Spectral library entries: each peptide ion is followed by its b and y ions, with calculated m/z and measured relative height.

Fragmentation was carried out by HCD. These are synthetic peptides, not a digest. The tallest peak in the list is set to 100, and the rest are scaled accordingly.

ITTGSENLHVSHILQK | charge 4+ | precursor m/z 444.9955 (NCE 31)
- m/z:147.113; rel:23; id:y1
- m/z:215.139; rel:30; id:b2
- m/z:275.171; rel:21; id:y2
- m/z:319.703; rel:2; id:y5^2
- m/z:321.191; rel:2; id:y8^3
- m/z:363.219; rel:3; id:y6^2
- m/z:388.255; rel:37; id:y3
- m/z:412.753; rel:5; id:y7^2
- m/z:468.925; rel:6; id:y12^3
- m/z:481.283; rel:20; id:y8^2
- m/z:487.932; rel:2; id:y13^3
- m/z:501.340; rel:17; id:y4
- m/z:537.825; rel:9; id:y9^2
- m/z:594.846; rel:18; id:y10^2
- m/z:638.398; rel:9; id:y5
- m/z:659.367; rel:22; id:y11^2
- m/z:702.883; rel:34; id:y12^2
- m/z:725.430; rel:38; id:y6
- m/z:731.394; rel:100; id:y13^2
- m/z:781.918; rel:12; id:y14^2
- m/z:824.499; rel:31; id:y7

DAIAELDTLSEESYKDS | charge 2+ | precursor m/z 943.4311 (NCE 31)
- m/z:187.071; rel:36; id:b2
- m/z:300.155; rel:100; id:b3
- m/z:371.193; rel:48; id:b4
- m/z:500.235; rel:48; id:b5
- m/z:728.346; rel:22; id:b7
- m/z:1158.516; rel:12; id:y10
- m/z:1273.543; rel:25; id:y11
- m/z:1386.627; rel:15; id:y12
- m/z:1515.670; rel:11; id:y13
- m/z:1586.707; rel:11; id:y14

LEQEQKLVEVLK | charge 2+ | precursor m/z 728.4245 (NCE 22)
- m/z:147.113; rel:24; id:y1
- m/z:243.134; rel:8; id:b2
- m/z:260.197; rel:36; id:y2
- m/z:359.265; rel:11; id:y3
- m/z:371.193; rel:8; id:b3
- m/z:488.308; rel:8; id:y4
- m/z:500.235; rel:7; id:b4
- m/z:549.295; rel:9; id:b9^2
- m/z:598.830; rel:50; id:b10^2
- m/z:607.361; rel:100; id:y10^2
- m/z:671.882; rel:26; id:y11^2
- m/z:700.460; rel:9; id:y6
- m/z:828.555; rel:13; id:y7
- m/z:956.614; rel:9; id:y8
- m/z:968.541; rel:10; id:b8
- m/z:1085.656; rel:18; id:y9
- m/z:1097.584; rel:24; id:b9
- m/z:1196.652; rel:27; id:b10
- m/z:1213.715; rel:12; id:y10
- m/z:1309.736; rel:24; id:b11

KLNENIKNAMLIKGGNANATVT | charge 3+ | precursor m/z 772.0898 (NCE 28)
- m/z:120.066; rel:21; id:y1
- m/z:219.134; rel:59; id:y2
- m/z:242.186; rel:9; id:b2
- m/z:320.182; rel:9; id:y3
- m/z:356.229; rel:3; id:b3
- m/z:477.772; rel:9; id:b8^2
- m/z:485.272; rel:9; id:b4
- m/z:513.291; rel:21; id:b9^2
- m/z:578.811; rel:32; id:b10^2
- m/z:635.353; rel:44; id:b11^2
- m/z:691.895; rel:68; id:b12^2
- m/z:712.399; rel:38; id:b6
- m/z:755.942; rel:21; id:b13^2
- m/z:784.453; rel:6; id:b14^2
- m/z:812.964; rel:6; id:b15^2
- m/z:840.494; rel:18; id:b7
- m/z:869.985; rel:15; id:b16^2
- m/z:905.504; rel:32; id:b17^2
- m/z:932.480; rel:6; id:y10
- m/z:954.537; rel:9; id:b8
- m/z:962.525; rel:44; id:b18^2
- m/z:998.044; rel:68; id:b19^2
- m/z:1025.574; rel:9; id:b9
- m/z:1045.564; rel:6; id:y11
- m/z:1048.568; rel:100; id:b20^2
- m/z:1098.102; rel:6; id:b21^2
- m/z:1156.614; rel:9; id:b10
- m/z:1269.698; rel:6; id:b11
- m/z:1382.782; rel:12; id:b12

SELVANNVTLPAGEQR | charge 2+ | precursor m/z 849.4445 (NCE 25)
- m/z:175.119; rel:2; id:y1
- m/z:217.082; rel:8; id:b2
- m/z:303.178; rel:4; id:y2
- m/z:330.166; rel:26; id:b3
- m/z:429.234; rel:12; id:b4
- m/z:432.220; rel:1; id:y3
- m/z:489.242; rel:5; id:y4
- m/z:500.271; rel:6; id:b5
- m/z:560.279; rel:2; id:y5
- m/z:614.314; rel:2; id:b6
- m/z:657.331; rel:100; id:y6
- m/z:684.865; rel:3; id:y13^2
- m/z:728.357; rel:5; id:b7
- m/z:741.407; rel:3; id:y14^2
- m/z:770.416; rel:18; id:y7
- m/z:827.426; rel:13; id:b8
- m/z:871.463; rel:53; id:y8
- m/z:928.473; rel:3; id:b9
- m/z:970.532; rel:13; id:y9
- m/z:1041.557; rel:7; id:b10
- m/z:1084.575; rel:12; id:y10
- m/z:1198.617; rel:18; id:y11
- m/z:1269.655; rel:26; id:y12
- m/z:1368.723; rel:3; id:y13

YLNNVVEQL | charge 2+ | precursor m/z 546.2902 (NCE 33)
- m/z:132.102; rel:82; id:y1
- m/z:260.160; rel:30; id:y2
- m/z:277.155; rel:21; id:b2
- m/z:389.203; rel:6; id:y3
- m/z:391.198; rel:18; id:b3
- m/z:505.241; rel:40; id:b4
- m/z:604.309; rel:100; id:b5
- m/z:703.377; rel:25; id:b6
- m/z:832.420; rel:8; id:b7

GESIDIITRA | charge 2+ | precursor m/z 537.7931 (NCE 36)
- m/z:187.071; rel:29; id:b2
- m/z:246.156; rel:4; id:y2
- m/z:274.103; rel:18; id:b3
- m/z:347.204; rel:13; id:y3
- m/z:401.245; rel:1; id:y7^2
- m/z:460.288; rel:35; id:y4
- m/z:502.214; rel:1; id:b5
- m/z:573.372; rel:41; id:y5
- m/z:688.399; rel:100; id:y6
- m/z:801.483; rel:15; id:y7
- m/z:888.515; rel:30; id:y8

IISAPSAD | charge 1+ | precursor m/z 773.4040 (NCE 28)
- m/z:227.175; rel:3; id:b2
- m/z:314.207; rel:3; id:b3
- m/z:385.245; rel:4; id:b4
- m/z:389.167; rel:100; id:y4
- m/z:460.204; rel:12; id:y5
- m/z:482.297; rel:2; id:b5
- m/z:547.236; rel:13; id:y6
- m/z:569.329; rel:2; id:b6
- m/z:640.366; rel:7; id:b7

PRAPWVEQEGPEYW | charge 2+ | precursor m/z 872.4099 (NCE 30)
- m/z:205.097; rel:62; id:y1
- m/z:254.161; rel:38; id:b2
- m/z:325.198; rel:31; id:b3
- m/z:368.160; rel:100; id:y2
- m/z:422.251; rel:4; id:b4
- m/z:482.754; rel:5; id:b8^2
- m/z:547.275; rel:6; id:b9^2
- m/z:575.786; rel:24; id:b10^2
- m/z:594.256; rel:28; id:y4
- m/z:608.330; rel:40; id:b5
- m/z:624.312; rel:8; id:b11^2
- m/z:651.277; rel:20; id:y5
- m/z:688.833; rel:51; id:b12^2
- m/z:707.399; rel:82; id:b6
- m/z:770.365; rel:27; id:b13^2
- m/z:836.441; rel:67; id:b7
- m/z:908.378; rel:3; id:y7
- m/z:964.500; rel:40; id:b8
- m/z:1093.542; rel:79; id:b9
- m/z:1150.564; rel:70; id:b10
- m/z:1376.659; rel:66; id:b12
- m/z:1539.723; rel:10; id:b13

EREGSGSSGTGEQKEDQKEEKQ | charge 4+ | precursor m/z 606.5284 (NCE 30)
- m/z:147.076; rel:57; id:y1
- m/z:275.171; rel:14; id:y2
- m/z:286.151; rel:4; id:b2
- m/z:308.638; rel:4; id:b6^2
- m/z:331.179; rel:11; id:y5^2
- m/z:352.154; rel:11; id:b7^2
- m/z:395.209; rel:64; id:y6^2
- m/z:404.214; rel:14; id:y3
- m/z:424.181; rel:7; id:b9^2
- m/z:452.722; rel:11; id:y7^2
- m/z:472.215; rel:7; id:b4
- m/z:474.704; rel:14; id:b10^2
- m/z:492.571; rel:21; id:y12^3
- m/z:526.253; rel:29; id:y13^3
- m/z:533.257; rel:21; id:y4
- m/z:545.260; rel:36; id:y14^3
- m/z:559.247; rel:18; id:b5
- m/z:574.271; rel:43; id:y15^3
- m/z:581.291; rel:11; id:y9^2
- m/z:603.282; rel:14; id:y16^3
- m/z:616.269; rel:57; id:b6
- m/z:645.320; rel:18; id:y10^2
- m/z:661.352; rel:11; id:y5
- m/z:703.301; rel:54; id:b7
- m/z:709.842; rel:14; id:y11^2
- m/z:716.981; rel:4; id:b20^3
- m/z:738.352; rel:100; id:y12^2
- m/z:759.679; rel:39; id:b21^3
- m/z:760.335; rel:32; id:b15^2
- m/z:788.876; rel:43; id:y13^2
- m/z:790.333; rel:25; id:b8
- m/z:817.387; rel:57; id:y14^2
- m/z:847.354; rel:32; id:b9
- m/z:860.903; rel:32; id:y15^2
- m/z:904.437; rel:7; id:y7
- m/z:948.402; rel:7; id:b10

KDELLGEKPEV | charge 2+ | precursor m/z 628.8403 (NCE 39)
- m/z:118.086; rel:2; id:y1
- m/z:244.129; rel:36; id:b2
- m/z:247.129; rel:10; id:y2
- m/z:344.182; rel:100; id:y3
- m/z:373.172; rel:16; id:b3
- m/z:472.277; rel:21; id:y4
- m/z:486.256; rel:16; id:b4
- m/z:505.779; rel:2; id:b9^2
- m/z:599.340; rel:9; id:b5
- m/z:601.319; rel:2; id:y5
- m/z:656.361; rel:2; id:b6
- m/z:658.341; rel:12; id:y6
- m/z:771.425; rel:7; id:y7
- m/z:785.404; rel:9; id:b7
- m/z:884.509; rel:2; id:y8
- m/z:913.499; rel:5; id:b8
- m/z:1128.578; rel:2; id:y10

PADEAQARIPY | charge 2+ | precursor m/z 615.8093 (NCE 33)
- m/z:169.097; rel:49; id:b2
- m/z:182.081; rel:7; id:y1
- m/z:279.134; rel:100; id:y2
- m/z:284.124; rel:60; id:b3
- m/z:392.218; rel:6; id:y3
- m/z:413.167; rel:30; id:b4
- m/z:420.204; rel:50; id:b8^2
- m/z:476.746; rel:20; id:b9^2
- m/z:525.272; rel:5; id:b10^2
- m/z:548.319; rel:18; id:y4
- m/z:612.262; rel:6; id:b6
- m/z:619.356; rel:43; id:y5
- m/z:683.299; rel:3; id:b7
- m/z:747.415; rel:52; id:y6
- m/z:818.452; rel:73; id:y7
- m/z:839.401; rel:39; id:b8
- m/z:947.495; rel:46; id:y8
- m/z:952.485; rel:34; id:b9
- m/z:1062.521; rel:95; id:y9
- m/z:1133.559; rel:70; id:y10